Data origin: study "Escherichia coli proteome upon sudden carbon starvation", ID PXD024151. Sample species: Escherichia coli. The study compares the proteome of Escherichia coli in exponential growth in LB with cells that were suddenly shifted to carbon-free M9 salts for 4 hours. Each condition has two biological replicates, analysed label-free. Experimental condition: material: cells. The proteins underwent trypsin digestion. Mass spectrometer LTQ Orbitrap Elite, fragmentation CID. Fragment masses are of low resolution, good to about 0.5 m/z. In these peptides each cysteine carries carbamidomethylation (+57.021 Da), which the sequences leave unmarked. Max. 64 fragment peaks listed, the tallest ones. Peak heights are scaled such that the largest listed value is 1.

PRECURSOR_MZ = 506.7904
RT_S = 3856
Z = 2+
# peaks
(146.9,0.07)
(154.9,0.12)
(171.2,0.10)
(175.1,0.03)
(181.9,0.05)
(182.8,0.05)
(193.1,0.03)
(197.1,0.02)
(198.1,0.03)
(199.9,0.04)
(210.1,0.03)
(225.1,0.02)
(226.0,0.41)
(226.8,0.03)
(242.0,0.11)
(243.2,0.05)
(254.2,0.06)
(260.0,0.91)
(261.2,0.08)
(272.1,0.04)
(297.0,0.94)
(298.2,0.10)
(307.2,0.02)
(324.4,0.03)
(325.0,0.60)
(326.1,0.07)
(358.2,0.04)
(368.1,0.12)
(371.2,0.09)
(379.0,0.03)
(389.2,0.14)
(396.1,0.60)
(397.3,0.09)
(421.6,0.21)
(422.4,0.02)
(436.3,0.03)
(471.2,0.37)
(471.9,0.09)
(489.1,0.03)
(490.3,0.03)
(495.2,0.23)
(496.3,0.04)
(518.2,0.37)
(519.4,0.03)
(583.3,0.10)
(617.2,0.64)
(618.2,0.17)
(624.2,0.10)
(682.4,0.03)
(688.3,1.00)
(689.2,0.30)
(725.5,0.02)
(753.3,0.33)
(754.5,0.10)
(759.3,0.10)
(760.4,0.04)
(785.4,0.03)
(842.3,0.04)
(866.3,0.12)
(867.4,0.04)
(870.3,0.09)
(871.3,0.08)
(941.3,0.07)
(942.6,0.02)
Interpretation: AVT[-18.0106]AAVEELK, probability 90%
Elemental formula: C45H77N11O15
Backbone bonds with an ion: 9 of 9
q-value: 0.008
Source protein: Chaperonin GroEL (groEL, P0A6F7)
Residues: 123-132
Order taken from the database: none
Assigned peaks: 688.3 -> y6, 297.0 -> a4, 260.0 -> y2, 617.2 -> y5, 325.0 -> b4, 396.1 -> b5, 226.0 -> a3, 518.2 -> y4, 471.2 -> y9²⁺, 753.3 -> b8, 689.2 -> y6 iso1, 495.2 -> b6, 421.6 -> y8²⁺, 618.2 -> y5 iso1, 389.2 -> y3, 866.3 -> b9, 242.0 -> y2-H2O, 759.3 -> y7, 171.2 -> b2, 624.2 -> b7, 397.3 -> b5 iso1, 371.2 -> y7-H2O²⁺ or y3-H2O, 146.9 -> y1, 254.2 -> b3, 496.3 -> b6 iso1, 760.4 -> y7 iso1, 867.4 -> b9 iso1, 519.4 -> y4 iso1, 307.2 -> b4-H2O